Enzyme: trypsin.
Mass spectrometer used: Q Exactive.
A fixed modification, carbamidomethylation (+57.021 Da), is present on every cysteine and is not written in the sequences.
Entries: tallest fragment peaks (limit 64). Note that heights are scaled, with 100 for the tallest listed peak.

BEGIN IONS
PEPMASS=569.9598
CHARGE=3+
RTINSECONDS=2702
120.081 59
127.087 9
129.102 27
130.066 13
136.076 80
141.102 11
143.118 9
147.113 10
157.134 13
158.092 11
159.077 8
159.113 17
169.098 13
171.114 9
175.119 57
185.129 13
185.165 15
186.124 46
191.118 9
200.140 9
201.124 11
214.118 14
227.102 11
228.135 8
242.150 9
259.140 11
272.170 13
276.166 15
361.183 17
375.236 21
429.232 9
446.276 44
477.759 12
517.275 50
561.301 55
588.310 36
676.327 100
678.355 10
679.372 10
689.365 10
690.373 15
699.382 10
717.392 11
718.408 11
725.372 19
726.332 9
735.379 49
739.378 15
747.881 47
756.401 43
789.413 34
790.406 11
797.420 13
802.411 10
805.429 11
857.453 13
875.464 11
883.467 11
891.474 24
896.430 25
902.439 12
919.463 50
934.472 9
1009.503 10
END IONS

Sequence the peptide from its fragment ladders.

The precursor, m/z 569.9598 with charge state 3+, has neutral mass 1706.858 Da.

y series from the C-terminal end, starting value H2O + H+ (19.018):
y1 175.119: +156.101 = R
y2 276.166: +101.047 = T
y3 375.236: +99.070 = V
y4 446.276: +71.040 = A
y5 561.301: +115.025 = D
y6 676.327: +115.026 = D
y7 789.413: +113.086 = L/I
y9 1009.503: +220.090 = a mass that would fit G + Y
The whole peptide (MH+) lies 698.36 above the last y ion, matching residues left unassigned

The b series goes from the N-terminus, and its starting value is a proton (1.007):
b2 214.118: +213.111 = a mass that would fit G + R, or N + V
b ion 699.382: +485.264 = residues left unassigned
b ion 756.401: +57.019 = G
b ion 919.463: +163.062 = Y

These steps get as far as [213.111][485.264]GYLDDAVTR, leaving the gaps open. L stands for leucine or isoleucine, which have the same mass.

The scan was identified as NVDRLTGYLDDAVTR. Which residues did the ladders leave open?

- NV: calculated 213.111, observed 213.111
- DRLT: calculated 485.260, observed 485.264
Total: 1706.859 Da calculated, 1706.858 Da from the precursor.

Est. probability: 0.99
Assigned peaks:
136.08,Y immonium
143.12,int(AV-28)
158.09,y1-17
159.08,int(TG)
171.11,int(AV)
175.12,y1
186.12,a2
201.12,int(VT)
214.12,b2
259.14,y2-17
276.17,y2
375.24,y3
446.28,y4
561.30,y5
676.33,y6
690.37,y12^2
699.38,b6
739.38,b7-17
747.88,y13^2
756.40,b7
789.41,y7
797.42,y14^2
891.47,a8
902.44,b8-17
919.46,b8
934.47,y8-18
1009.50,y9